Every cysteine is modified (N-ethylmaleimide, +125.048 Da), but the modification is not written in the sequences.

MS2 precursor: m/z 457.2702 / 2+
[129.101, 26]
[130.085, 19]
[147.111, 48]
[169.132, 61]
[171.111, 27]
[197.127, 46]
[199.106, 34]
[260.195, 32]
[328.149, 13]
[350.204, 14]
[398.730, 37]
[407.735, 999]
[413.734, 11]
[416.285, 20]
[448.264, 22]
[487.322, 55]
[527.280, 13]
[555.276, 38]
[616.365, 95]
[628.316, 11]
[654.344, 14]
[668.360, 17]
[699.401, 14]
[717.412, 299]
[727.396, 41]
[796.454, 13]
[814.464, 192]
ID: VPTEAGVLK, probability 99%
Modifications: none | Error: -2.4 ppm | Bond coverage: 8 of 8 | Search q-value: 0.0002 | Precursor neutral mass: 912.526 Da
Annotated peaks:
129.10	y1-18
130.09	y1-17
147.11	y1
169.13	a2
171.11	int. PT-28
197.13	b2
199.11	int. PT
260.20	y2
328.15	int. PTE
350.20	y7-18^2
398.73	y8-18^2
407.74	y8^2
416.29	y4
448.26	p-18^2
487.32	y5
527.28	a6
555.28	b6
616.37	y6
654.34	b7
699.40	y7-18
717.41	y7
796.45	y8-18
814.46	y8

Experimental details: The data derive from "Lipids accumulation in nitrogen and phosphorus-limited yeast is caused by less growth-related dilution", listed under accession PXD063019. Organisms in this study: Yarrowia lipolytica and Rhodotorula toruloides. Recorded for this sample: strain: IFO0880; material: cells; method: label-free data-dependent acquisition, Orbitrap Fusion Lumos. The proteins were cleaved with trypsin. Fragmentation type: HCD.